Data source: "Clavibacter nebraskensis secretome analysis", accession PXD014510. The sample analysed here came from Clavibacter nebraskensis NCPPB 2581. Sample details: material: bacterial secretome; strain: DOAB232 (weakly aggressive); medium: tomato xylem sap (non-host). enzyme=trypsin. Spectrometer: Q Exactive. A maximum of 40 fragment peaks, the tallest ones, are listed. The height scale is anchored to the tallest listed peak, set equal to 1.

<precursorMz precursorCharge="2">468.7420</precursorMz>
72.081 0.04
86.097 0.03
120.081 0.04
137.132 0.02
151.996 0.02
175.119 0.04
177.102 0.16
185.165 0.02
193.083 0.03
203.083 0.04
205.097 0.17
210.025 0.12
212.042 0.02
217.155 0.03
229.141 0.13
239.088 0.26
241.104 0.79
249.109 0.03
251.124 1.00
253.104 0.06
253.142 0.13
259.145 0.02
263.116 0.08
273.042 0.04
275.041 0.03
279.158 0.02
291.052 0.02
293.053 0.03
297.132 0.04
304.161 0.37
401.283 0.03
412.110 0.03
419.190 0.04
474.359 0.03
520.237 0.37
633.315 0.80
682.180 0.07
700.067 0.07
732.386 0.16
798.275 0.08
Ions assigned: 72.081 (imm. V), 86.097 (imm. L/I), 120.081 (imm. F), 175.119 (y(1)+), 177.102 (a(2)+), 205.097 (b(2)+), 304.161 (b(3)+), 419.190 (y(3)+), 520.237 (y(4)+), 633.315 (b(6)+), 732.386 (y(6)+)
Ranked matches:
1. GFVLTDER	secure, 99%
Calculated mass: 935.4712 Da; Mass error: -1.9 ppm; Explained intensity: 40%; Bonds covered: 6 of 7; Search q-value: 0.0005; From protein: Dihydrolipoyl dehydrogenase (lpdB, A0AAI8ZII5); Protein's organism: Clavibacter nebraskensis; Order not shown by the fragments: G1-F2